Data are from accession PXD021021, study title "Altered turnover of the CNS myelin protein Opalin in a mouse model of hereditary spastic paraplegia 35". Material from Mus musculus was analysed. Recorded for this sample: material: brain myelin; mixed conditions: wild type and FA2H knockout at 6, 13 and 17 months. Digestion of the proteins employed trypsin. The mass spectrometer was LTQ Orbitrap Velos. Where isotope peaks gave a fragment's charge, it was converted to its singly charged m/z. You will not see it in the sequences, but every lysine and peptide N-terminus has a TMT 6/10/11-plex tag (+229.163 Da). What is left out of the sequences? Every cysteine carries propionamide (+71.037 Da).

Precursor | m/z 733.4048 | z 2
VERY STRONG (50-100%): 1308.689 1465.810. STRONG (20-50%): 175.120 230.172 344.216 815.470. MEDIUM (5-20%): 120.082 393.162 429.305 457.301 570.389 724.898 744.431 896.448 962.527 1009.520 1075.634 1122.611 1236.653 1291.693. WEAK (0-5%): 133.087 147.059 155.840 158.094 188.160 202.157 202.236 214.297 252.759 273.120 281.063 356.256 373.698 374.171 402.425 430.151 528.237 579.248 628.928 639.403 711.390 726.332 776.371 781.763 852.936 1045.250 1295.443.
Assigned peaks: 120.08 is immonium F, 158.09 is y1-NH3, 175.12 is y1, 230.17 is cleaved tag, 273.12 is y2-NH3, 344.22 is b1, 374.17 is y3-NH3, 393.16 is internal-CAF, 429.31 is a2, 457.30 is b2, 570.39 is b3, 724.90 is precursor-NH3²⁺, 744.43 is b4, 815.47 is b5, 1009.52 is y8, 1075.63 is b7, 1122.61 is y9, 1291.69 is b9, 1465.81 is precursor
Rank 1: NLICAFLTDR [99%]
Mods: only the fixed ones; Elemental formula: C62[13C]4H109N16[15N]O18S; Precursor mass error: -0.8 ppm; Backbone bonds with an ion: 7 of 9; Measured neutral mass: 1464.795 Da